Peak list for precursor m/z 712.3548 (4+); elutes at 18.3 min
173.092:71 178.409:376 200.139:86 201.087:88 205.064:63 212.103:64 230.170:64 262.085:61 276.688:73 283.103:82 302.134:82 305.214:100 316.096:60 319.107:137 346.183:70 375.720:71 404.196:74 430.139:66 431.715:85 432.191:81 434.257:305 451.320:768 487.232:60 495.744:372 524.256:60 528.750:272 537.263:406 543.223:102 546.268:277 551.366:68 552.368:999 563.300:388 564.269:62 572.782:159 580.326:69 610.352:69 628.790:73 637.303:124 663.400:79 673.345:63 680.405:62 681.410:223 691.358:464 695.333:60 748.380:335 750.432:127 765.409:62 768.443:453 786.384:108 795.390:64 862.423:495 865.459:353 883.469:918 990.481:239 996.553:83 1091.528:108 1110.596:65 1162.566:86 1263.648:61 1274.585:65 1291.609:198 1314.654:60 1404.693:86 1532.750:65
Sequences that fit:
- [+304.2071]-EEQGNQTAELQGM[+15.9949]NIDSETK[+304.2071] (0.99)
Modifications: a TMTpro tag on the N-terminus, oxidation on M13 and a TMTpro tag on K20
Calculated monoisotopic mass: 2845.3897 Da
Matched intensity: 68%
Cleavages seen: 18 of 19
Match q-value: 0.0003
Organism: Homo sapiens
Residues the ladder does not order: G12-M13
Annotated peaks: 173.09 = TA internal, 201.09 = AE internal, 205.06 = GM[+15.9949] internal, 262.09 = M[+15.9949]N internal, 276.69 = y2++, 302.13 = TAE internal, 305.21 = intact tag, 319.11 = GM[+15.9949]N internal, 375.72 = y4-H2O++, 432.19 = GM[+15.9949]NI internal, 434.26 = b1+, 451.32 = y1+, 552.37 = y2+, 563.30 = b2+, 663.40 = y3-H2O+, 673.35 = b3-H2O+, 681.41 = y3+, 691.36 = b3+, 748.38 = b4+, 750.43 = y4-H2O+, 768.44 = y4+, 862.42 = b5+, 865.46 = y5-H2O+, 883.47 = y5+, 990.48 = b6+, 996.55 = y6+, 1091.53 = b7+, 1110.60 = y7+, 1162.57 = b8+, 1274.59 = b9-NH3+, 1291.61 = b9+, 1314.65 = y9+, 1404.69 = b10+, 1532.75 = b11+

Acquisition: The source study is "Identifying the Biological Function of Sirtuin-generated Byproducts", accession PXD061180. Source organism: Homo sapiens. Conditions of this sample: strain: HCT116; material: cell lysate; extract: soluble fraction after 48-58 °C heat gradient; multiplexed treatments: water control, O-acetyl-ADP-ribose, ADP-ribose, nicotinamide, NAD, AMP (1 mM each). Proteins were proteolysed with trypsin. The peptide ions were fragmented by HCD; the mass spectrometer was Orbitrap Fusion Lumos.